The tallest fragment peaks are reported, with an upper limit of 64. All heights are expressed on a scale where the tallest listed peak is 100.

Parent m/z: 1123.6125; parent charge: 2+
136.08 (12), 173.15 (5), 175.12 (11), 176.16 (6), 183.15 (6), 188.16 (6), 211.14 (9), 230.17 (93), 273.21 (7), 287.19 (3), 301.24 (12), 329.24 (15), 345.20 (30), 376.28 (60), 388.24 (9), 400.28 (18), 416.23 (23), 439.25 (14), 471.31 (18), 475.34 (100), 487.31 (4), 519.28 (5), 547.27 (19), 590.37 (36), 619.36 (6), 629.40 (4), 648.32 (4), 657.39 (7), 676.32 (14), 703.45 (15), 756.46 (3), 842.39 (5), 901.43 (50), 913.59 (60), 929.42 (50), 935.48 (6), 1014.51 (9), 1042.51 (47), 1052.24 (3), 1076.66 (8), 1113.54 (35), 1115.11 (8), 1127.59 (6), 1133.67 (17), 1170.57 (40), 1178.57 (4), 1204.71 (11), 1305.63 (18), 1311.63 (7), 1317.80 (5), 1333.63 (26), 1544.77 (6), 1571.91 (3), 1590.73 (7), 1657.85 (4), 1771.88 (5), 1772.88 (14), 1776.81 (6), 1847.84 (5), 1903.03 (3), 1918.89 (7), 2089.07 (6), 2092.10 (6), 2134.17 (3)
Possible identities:
1) [TMT6plex]-DAMEN[Ammonia-loss]GVLAGYPLIDVK[TMT6plex] (prob. 70%)
2) none of these (prob. 30%)
Measured neutral mass: 2245.210 Da
Explained peaks:
| m/z | ion |
|---|---|
| 376.28 | y1 |
| 475.34 | y2 |
| 590.37 | y3 |
| 703.45 | y4 |
| 913.59 | y6 |
| 1076.66 | y7 |
| 1133.67 | y8 |
| 1204.71 | y9 |
| 1317.80 | y10 |
| 345.20 | b1 |
| 416.23 | b2 |
| 547.27 | b3 |
| 676.32 | b4 |
| 929.42 | b7 |
| 1042.51 | b8 |
| 1113.54 | b9 |
| 1170.57 | b10 |
| 1333.63 | b11 |
| 1771.88 | b15 |
| 388.24 | a2 |
| 519.28 | a3 |
| 648.32 | a4 |
| 901.43 | a7 |
| 1014.51 | a8 |
| 1305.63 | a11 |
| 183.15 | int(PL-CO) |
| 211.14 | int(PL) |
| 439.25 | int(PLID) |
| 136.08 | imm. Y |
| 230.17 | whole tag |

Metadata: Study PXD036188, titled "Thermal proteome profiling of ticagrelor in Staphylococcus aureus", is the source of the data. The sample is from Staphylococcus aureus. Recorded for this sample: tmt mix: ticagrelor doses and temperatures (2D thermal proteome profiling). Cleavage enzyme: trypsin. Spectrometer: Q Exactive.